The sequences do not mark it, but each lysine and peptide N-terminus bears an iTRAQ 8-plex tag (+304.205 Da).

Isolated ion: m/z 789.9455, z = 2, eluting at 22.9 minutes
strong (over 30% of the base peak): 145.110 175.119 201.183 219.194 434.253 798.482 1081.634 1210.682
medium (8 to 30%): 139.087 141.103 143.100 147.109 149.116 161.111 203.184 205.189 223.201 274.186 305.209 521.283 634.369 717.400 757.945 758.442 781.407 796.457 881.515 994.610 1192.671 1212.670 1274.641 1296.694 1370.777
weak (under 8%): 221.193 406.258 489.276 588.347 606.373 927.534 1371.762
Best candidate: ESLM[Oxidation]PIVQSVR (confidence 99%)
Modifications: oxidation on M4
Monoisotopic mass: 1577.8754 Da
Share of listed intensity explained: 47%
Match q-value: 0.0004
Neutral mass: 1577.876 Da
Stretches of unproven order: P5-I6, Q8-S9
Ions assigned:
175.119: y1
274.186: y2
305.209: intact tag
406.258: a1
434.253: b1
489.276: y4
521.283: b2
588.347: y5
606.373: a3
634.369: b3
757.945: prec-CH4SO^2
758.442: prec-CH4SO^2+i
781.407: b4
798.482: y7
881.515: y8-CH4SO
1081.634: y10-CH4SO

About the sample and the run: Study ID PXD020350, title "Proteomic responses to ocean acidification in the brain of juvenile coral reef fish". The origin of the sample is Acanthochromis polyacanthus. Proteolysis: trypsin. Which instrument? Q Exactive HF.